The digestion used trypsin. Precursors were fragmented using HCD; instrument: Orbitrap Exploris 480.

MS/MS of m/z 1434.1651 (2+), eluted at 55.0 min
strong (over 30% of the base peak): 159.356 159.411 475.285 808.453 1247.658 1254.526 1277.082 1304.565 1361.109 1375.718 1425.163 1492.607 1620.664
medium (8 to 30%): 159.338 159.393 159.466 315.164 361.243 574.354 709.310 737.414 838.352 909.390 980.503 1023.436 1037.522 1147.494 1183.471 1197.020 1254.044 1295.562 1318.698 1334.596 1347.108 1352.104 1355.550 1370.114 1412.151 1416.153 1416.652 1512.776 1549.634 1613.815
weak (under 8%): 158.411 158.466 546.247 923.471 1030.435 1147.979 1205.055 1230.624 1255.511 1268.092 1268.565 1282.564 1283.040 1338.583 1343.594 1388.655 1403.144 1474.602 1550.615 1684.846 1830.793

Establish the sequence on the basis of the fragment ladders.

The precursor at m/z 1434.1651 with charge 2+ has a neutral mass of 2866.316 Da.

Reading from the C-terminal end, the y series starts at water plus a proton (19.018):
y 361.243: +342.225 = unidentified residues
y 475.285: +114.042 = N
y 574.354: +99.069 = V
y 737.414: +163.060 = Y
y 808.453: +71.039 = A
y 923.471: +115.018 = D
y 980.503: +57.032 = G
y 1037.522: +57.019 = G
y 1247.658: +210.136 = possibly L/I + P
y 1318.698: +71.040 = A
y 1375.718: +57.020 = G
y 1512.776: +137.058 = H
y 1613.815: +101.039 = T
y 1684.846: +71.031 = A
Subtracting the last y ion from MH+: 1182.48 = unidentified residues

With a proton (1.007) as the starting point, the b ladder from the N-terminus reads:
b 315.164: +314.157 = possibly K + W, or Q + W
b 546.247: +231.083 = possibly A + C(+57.02)
b 709.310: +163.063 = Y
b 838.352: +129.042 = E
b 909.390: +71.038 = A
b 1023.436: +114.046 = N
b 1183.471: +160.035 = C(+57.02)
b 1355.550: +172.079 = possibly A + T
b 1492.607: +137.057 = H
b 1549.634: +57.027 = G
b 1620.664: +71.030 = A
b 1830.793: +210.129 = possibly L/I + P

These steps get as far as [314.157][231.083]YEANC[Carbamidomethyl]ATHGA[210.129]GGDAYVN[342.225], leaving the gaps open.

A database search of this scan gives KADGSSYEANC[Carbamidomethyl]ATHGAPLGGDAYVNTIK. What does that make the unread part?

The gap of 314.157 is KAD, calculated 314.159.
The gap of 231.083 is GSS, calculated 231.086.
The gap of 210.129 is PL, calculated 210.137.
The gap of 342.225 is TIK, calculated 342.227.
The whole peptide comes to 2866.319 Da, against 2866.316 measured.

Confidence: very strong, 99%
Peak annotations: 361.243 -> y3 | 475.285 -> y4 | 574.354 -> y5 | 737.414 -> y6 | 808.453 -> y7 | 923.471 -> y8 | 980.503 -> y9 | 1037.522 -> y10 | 1247.658 -> y12 | 1318.698 -> y13 | 1375.718 -> y14 | 1512.776 -> y15 | 1613.815 -> y16 | 1684.846 -> y17 | 1205.055 -> y23^2+ | 1277.082 -> y25^2+ | 1334.596 -> y26^2+ | 1370.114 -> y27^2+ | 315.164 -> b3 | 546.247 -> b6 | 709.310 -> b7 | 838.352 -> b8 | 909.390 -> b9 | 1023.436 -> b10 | 1183.471 -> b11 | 1355.550 -> b13 | 1492.607 -> b14 | 1549.634 -> b15 | 1620.664 -> b16 | 1830.793 -> b18 | 1030.435 -> b21^2+ | 1147.494 -> b23^2+ | 1197.020 -> b24^2+ | 1254.044 -> b25^2+ | 1304.565 -> b26^2+ | 1361.109 -> b27^2+ | 1230.624 -> y12-17 | 1268.565 -> y25-17^2+ | 1474.602 -> b14-18 | 1295.562 -> b26-18^2+ | 1352.104 -> b27-18^2+ | 1425.163 -> precursor-18^2+